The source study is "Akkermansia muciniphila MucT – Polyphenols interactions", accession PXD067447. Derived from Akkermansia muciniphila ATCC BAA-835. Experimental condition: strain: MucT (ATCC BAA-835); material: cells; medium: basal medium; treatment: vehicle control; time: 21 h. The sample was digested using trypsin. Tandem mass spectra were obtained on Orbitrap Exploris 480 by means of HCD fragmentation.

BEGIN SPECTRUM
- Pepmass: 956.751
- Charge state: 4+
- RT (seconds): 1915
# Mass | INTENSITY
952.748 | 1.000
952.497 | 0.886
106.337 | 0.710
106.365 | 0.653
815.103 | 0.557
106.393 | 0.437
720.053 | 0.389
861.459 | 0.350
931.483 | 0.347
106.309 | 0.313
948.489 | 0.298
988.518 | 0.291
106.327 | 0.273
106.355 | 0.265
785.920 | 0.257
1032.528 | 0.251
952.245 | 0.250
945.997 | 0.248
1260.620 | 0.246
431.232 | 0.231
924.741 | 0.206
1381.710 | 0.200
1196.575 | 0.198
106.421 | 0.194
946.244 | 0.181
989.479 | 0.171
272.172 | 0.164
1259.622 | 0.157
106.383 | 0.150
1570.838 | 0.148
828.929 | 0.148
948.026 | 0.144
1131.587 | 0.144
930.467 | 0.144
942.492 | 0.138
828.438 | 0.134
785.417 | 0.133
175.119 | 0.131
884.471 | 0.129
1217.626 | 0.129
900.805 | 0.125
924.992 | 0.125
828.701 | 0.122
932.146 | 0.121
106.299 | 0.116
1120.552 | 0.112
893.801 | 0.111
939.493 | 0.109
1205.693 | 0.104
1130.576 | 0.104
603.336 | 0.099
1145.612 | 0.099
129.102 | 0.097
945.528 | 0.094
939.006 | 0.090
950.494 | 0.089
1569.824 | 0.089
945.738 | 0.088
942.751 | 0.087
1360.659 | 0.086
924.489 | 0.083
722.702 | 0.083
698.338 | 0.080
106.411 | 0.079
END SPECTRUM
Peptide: EALAEIRVNAAQDLGDRRGETNVSLLGNPGFAQSVR
Conf.: 0.60
Other contenders: none found
Neutral mass: 3822.975 Da
Marked peaks: 175.119: y1; 431.232: y8^2+; 720.053: y20^3+; 815.103: y23^3+; 861.459: y8; 893.801: b25^3+; 924.489: y35^4+; 924.741: y35^4+ isotope; 924.992: y35^4+ 2nd isotope; 931.483: b26^3+; 950.494: b27^3+; 952.245: precursor-H2O^4+; 952.497: precursor-NH3^4+; 952.748: precursor-NH3^4+ isotope; 988.518: b28^3+; 1032.528: y10; 1145.612: y11; 1381.710: b13